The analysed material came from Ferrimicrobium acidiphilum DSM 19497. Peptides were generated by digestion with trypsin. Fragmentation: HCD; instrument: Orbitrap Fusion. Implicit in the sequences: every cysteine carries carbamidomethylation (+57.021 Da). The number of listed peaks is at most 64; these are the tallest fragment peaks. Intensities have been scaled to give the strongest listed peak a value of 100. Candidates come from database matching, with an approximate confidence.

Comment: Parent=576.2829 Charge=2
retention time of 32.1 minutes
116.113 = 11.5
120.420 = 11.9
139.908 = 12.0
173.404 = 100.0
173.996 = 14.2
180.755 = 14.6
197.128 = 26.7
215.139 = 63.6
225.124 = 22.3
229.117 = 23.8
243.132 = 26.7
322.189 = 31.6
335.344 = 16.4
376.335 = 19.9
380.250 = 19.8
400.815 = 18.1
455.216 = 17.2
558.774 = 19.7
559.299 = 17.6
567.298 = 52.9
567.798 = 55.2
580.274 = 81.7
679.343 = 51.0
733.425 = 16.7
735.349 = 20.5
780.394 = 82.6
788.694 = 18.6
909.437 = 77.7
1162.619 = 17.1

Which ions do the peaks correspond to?
  322.189 y2 +FR
  580.274 y4 +EE
  679.343 y5 +V
  780.394 y6 +T
  909.437 y7 +E
  455.216 y7^2
  243.132 b2 +EL
  225.124 b2-18
  215.139 a2
  229.117 internal VE

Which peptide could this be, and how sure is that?
ELETVEEFR
Confidence in the match: 99%